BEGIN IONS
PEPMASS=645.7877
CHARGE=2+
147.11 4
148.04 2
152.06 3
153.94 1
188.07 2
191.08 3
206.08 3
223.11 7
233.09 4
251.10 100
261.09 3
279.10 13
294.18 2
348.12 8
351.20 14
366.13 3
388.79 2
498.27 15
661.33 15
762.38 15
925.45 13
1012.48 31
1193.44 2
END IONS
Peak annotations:
mz,ion
147.11,y1 +K
294.18,y2 +F
351.20,y3 +G
498.27,y4 +F
661.33,y5 +Y
762.38,y6 +T
925.45,y7 +Y
1012.48,y8 +S
279.10,b2 +DY
366.13,b3 +S
261.09,b2-H2O
348.12,b3-H2O
251.10,a2
Best hit: DYSYTYFGFK
Confidence: secure
PTMs: none | Elemental formula: C64H79N11O18 | Calculated mass: 1289.5605 Da | Error: +0.3 ppm | Explained intensity: 89% | Taxon: Caenorhabditis elegans | Order taken from the database: D1-Y2

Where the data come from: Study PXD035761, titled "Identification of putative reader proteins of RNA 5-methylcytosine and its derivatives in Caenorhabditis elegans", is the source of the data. The biological material was derived from Caenorhabditis elegans. Sample conditions: material: whole worm lysate, RNA bait pulldown; time: gravid adult; medium: NGM plates with E. coli HB101. The proteins had been digested by trypsin. Tandem mass spectra were obtained on Q Exactive. These are deconvoluted peaks, so an ion of higher charge, the precursor included, can appear at its 1+ m/z.